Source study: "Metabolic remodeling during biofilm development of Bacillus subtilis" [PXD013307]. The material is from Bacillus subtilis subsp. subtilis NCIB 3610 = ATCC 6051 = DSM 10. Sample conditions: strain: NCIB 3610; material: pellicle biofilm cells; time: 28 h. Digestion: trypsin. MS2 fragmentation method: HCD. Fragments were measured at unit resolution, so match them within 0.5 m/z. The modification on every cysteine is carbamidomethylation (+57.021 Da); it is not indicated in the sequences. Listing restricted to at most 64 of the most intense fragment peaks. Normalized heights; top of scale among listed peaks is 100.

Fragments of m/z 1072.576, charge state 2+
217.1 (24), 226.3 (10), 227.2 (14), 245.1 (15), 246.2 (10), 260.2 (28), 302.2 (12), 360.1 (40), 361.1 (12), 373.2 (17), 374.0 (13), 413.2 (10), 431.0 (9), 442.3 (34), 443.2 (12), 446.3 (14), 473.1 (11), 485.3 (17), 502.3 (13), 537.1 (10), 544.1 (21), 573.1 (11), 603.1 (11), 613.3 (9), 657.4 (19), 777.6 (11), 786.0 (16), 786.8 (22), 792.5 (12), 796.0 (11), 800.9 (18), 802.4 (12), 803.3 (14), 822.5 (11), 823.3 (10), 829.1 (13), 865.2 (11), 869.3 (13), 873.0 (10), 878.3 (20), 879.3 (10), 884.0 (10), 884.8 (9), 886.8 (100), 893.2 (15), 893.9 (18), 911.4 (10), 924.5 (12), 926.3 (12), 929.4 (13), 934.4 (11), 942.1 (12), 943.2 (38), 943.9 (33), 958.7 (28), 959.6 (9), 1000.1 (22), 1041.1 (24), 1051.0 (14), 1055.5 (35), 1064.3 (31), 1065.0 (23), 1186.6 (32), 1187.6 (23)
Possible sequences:
* LMDIANKREDGVQTAEILK	near certain
Calculated monoisotopic mass: 2143.1307 Da
Intensity explained: 45%
Bond coverage: 9 of 18
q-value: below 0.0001
Protein match: HTH-type transcriptional regulator TnrA (tnrA, Q45666)
Location: 59-77
Marked peaks: y2 +LK at 260.2 | y3 +I at 373.2 | y4 +E at 502.3 | y7 +QTA at 802.4 | y9 +GV at 958.7 | y14++ at 800.9 | y16++ +IA at 893.2 | b2 +LM at 245.1 | b3 +D at 360.1 | b4 +I at 473.1 | b5 +A at 544.1 | b10 at 1186.6 | b16++ at 886.8 | b17++ +I at 943.2 | y4-NH3 at 485.3 | y6-NH3 at 657.4 | b2-H2O at 227.2 | b8-H2O at 924.5 | a2 at 217.1 | b3 isotope at 361.1 | y9 isotope at 959.6 | b10 isotope at 1187.6